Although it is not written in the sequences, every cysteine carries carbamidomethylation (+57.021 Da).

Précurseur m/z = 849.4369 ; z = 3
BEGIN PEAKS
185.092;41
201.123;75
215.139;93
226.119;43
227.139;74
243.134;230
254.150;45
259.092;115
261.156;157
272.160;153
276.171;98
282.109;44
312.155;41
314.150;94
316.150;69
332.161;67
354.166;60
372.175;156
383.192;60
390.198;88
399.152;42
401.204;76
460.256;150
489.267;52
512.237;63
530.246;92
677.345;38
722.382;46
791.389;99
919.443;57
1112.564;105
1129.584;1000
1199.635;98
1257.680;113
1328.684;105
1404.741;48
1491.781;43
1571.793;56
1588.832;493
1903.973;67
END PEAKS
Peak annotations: y2 (261.16); y3 (390.20); y4 (489.27); y6 (677.35); y7 (791.39); y8 (919.44); y10 (1129.58); y11 (1257.68); y12 (1404.74); y13 (1491.78); y14 (1588.83); y17 (1903.97); b3 (272.16); b4 (401.20); b5 (530.25); y10-NH3 (1112.56); y14-NH3 (1571.79); b3-H2O (254.15); b4-H2O (383.19); b5-H2O (512.24); int. PS (185.09); int. LS (201.12); int. LE-CO (215.14); int. LE (243.13); int. EE (259.09); int. FK (276.17); int. PSF-H2O (314.15); int. SLD (316.15); int. PSF (332.16); int. LEE-H2O (354.17); int. LEE (372.18); int. PSFK (460.26)
Top hit: SALEELSLDPSFKPLQNSTVENK (99%)
Explained intensity: 89% | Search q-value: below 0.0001 | Protein match: Cysteine and histidine-rich domain (Chord)-containing, zinc binding protein, putative (G4LYA2) | Protein positions: 122-144 | Organism: Schistosoma mansoni | Precursor neutral mass: 2545.289 Da

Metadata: Material from Schistosoma mansoni was analysed. Conditions of this sample: material: esophageal fragment; time: adult, 45 days after mouse infection. Proteins were proteolysed with trypsin.